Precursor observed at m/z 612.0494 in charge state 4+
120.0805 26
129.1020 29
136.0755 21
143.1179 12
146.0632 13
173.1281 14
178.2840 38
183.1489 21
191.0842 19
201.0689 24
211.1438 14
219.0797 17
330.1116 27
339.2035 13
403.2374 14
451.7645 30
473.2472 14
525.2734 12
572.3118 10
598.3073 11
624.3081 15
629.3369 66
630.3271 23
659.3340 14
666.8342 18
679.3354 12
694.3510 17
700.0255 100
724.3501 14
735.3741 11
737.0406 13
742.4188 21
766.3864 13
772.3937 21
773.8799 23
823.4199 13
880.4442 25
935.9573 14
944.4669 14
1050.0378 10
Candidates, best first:
1) MSEPLQNVVDHMANHLGVSPNR, 0.99
PTMs: none; Monoisotopic mass: 2444.1689 Da; Share of listed intensity explained: 59%; Protein match: NFATC2-interacting protein (Nfatc2ip, O09130); Protein positions: 275-296; Precursor neutral mass: 2444.168 Da; Stretches of unproven order: M1-S2, P4-L5, M12-H15, S19-R22
Assigned peaks: 700.0255 = y19+++, 629.3369 = y6, 330.1116 = b3-H2O, 880.4442 = y16++, 201.0689 = b2-H2O, 773.8799 = y14++, 183.1489 = int PL-CO, 742.4188 = y7, 191.0842 = a2, 666.8342 = y12++, 219.0797 = b2, 944.4669 = y17++, 724.3501 = y13++, 211.1438 = int PL, 473.2472 = y4, 935.9573 = y17-NH3++, 823.4199 = y15++, 339.2035 = int PLQ, 525.2734 = y19++++, 598.3073 = y11++, 572.3118 = y5

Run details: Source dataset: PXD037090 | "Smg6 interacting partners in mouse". Sample: Mus musculus. Cleavage enzyme: trypsin. The peptide ions were fragmented by HCD; the mass spectrometer was LTQ Orbitrap Elite.